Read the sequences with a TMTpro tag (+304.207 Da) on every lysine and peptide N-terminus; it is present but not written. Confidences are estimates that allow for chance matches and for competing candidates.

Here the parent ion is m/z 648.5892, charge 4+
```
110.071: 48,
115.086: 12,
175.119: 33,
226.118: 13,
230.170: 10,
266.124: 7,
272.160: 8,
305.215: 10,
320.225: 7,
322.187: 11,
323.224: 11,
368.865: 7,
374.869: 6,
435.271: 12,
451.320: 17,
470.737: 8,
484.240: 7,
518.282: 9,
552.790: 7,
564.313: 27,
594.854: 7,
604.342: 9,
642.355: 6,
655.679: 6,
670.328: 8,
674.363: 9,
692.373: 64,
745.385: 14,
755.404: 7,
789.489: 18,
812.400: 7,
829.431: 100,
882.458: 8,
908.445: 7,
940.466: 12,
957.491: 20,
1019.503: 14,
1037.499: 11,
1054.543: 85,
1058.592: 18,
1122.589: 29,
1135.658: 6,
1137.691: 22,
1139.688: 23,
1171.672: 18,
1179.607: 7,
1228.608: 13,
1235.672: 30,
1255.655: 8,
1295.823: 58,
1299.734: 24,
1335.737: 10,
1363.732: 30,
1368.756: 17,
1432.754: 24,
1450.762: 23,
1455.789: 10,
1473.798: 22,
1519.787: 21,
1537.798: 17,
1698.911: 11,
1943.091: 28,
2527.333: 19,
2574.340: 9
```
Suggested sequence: IRENM[Oxidation]ASLQSSPQHQELFR
Certainty: very strong, 99%
Elemental formula: C104[13C]7H180N32[15N]2O35S
Theoretical neutral mass: 2590.3247 Da
Intensity explained: 67%
Bond coverage: 13 of 18
Protein: Very long-chain specific acyl-CoA dehydrogenase, mitochondrial (Acadvl, P50544)
Position in protein: 615-633
Organism: Mus musculus
Residues the ladder does not order: I1-A6
Identified fragments: y1 +R = 175.119, y2 +F = 322.187, y3 +L = 435.271, y4 +E = 564.313, y5 +Q = 692.373, y6 +H = 829.431, y7 +Q = 957.491, y8 +P = 1054.543, y10 +SS = 1228.608, b6(2+) = 518.282, b7 +S = 1122.589, b8 +L = 1235.672, b9 +Q = 1363.732, b10 +S = 1450.762, b11 +S = 1537.798, y5-H2O = 674.363, y6-NH3 = 812.400, y7-NH3 = 940.466, y7-NH3(2+) = 470.737, y11-NH3(2+) = 670.328, b7-CH4SO = 1058.592, b7-H2O(2+) = 552.790, b8-CH4SO = 1171.672, b9-CH4SO = 1299.734, b10-H2O = 1432.754, b11-CH4SO = 1473.798, b11-H2O = 1519.787, b13-CH4SO = 1698.911, a9 = 1335.737, int(PQ) = 226.118, int(QH) = 266.124, int(ASL) = 272.160, immonium H = 110.071, intact tag = 305.215

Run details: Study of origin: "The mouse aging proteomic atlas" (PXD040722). The sample under study is from Mus musculus. Experimental condition: strain: C57BL/6J; genotype: wild type; mixed in run: ages 6, 15, 24 and 30 months. Enzymatic digestion was performed using trypsin. The measurements were made on Orbitrap Fusion Lumos.